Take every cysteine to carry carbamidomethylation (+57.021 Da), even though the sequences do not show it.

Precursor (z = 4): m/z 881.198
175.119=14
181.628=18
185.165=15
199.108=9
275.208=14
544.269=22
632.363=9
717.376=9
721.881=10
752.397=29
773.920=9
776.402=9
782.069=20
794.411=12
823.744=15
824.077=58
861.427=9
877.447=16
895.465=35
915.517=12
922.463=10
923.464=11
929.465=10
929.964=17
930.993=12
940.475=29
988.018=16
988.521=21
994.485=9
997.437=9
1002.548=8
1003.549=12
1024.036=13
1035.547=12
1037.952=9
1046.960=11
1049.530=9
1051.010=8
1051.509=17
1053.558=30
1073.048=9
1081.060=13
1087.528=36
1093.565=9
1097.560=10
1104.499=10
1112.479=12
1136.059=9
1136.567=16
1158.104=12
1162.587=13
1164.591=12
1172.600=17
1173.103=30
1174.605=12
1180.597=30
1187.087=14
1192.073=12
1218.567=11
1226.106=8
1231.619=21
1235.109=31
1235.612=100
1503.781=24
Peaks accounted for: 275.208 (y2); 632.363 (y5); 915.517 (y8); 1002.548 (y9); 1174.605 (y11); 1231.619 (y12); 929.465 (y19 2+); 1051.010 (y21 2+); 1136.059 (y23 2+); 1235.109 (y25 2+); 823.744 (y25 3+); 940.475 (b9); 1053.558 (b10); 1226.106 (y25-H2O 2+); 794.411 (b7-H2O); 922.463 (b9-H2O); 1035.547 (b10-H2O); 923.464 (b9-H2O isotope); 929.964 (y19 2+ isotope); 1051.509 (y21 2+ isotope); 1136.567 (y23 2+ isotope)
Best candidate: ESEKPLQAGLPTGLNESQSGGPLGGDSPSVELDKK
Confidence: high, 90%
Modifications: none
Calculated monoisotopic mass: 3520.7533 Da
Explained intensity: 29%
Cleavages seen: 11 of 34
Residues the ladder does not order: E1-G9, P11-T12, G13-L14, N15-E16, S17-L23, G25-D26, P28-V30, E31-D33

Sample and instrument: Sampled organism(s): Cricetulus griseus. Sample details: strain: CHO-K1GS (non-antibody producing); material: cell pellet; medium: CD FortiCHO with 4 mM L-glutamine; treatment: cycloheximide before harvest; dose: 100 µg/ml for 5 min; time: 96 h (exponential phase). Digestion of the proteins employed trypsin. Spectra were acquired by HCD fragmentation; the instrument was Orbitrap Eclipse.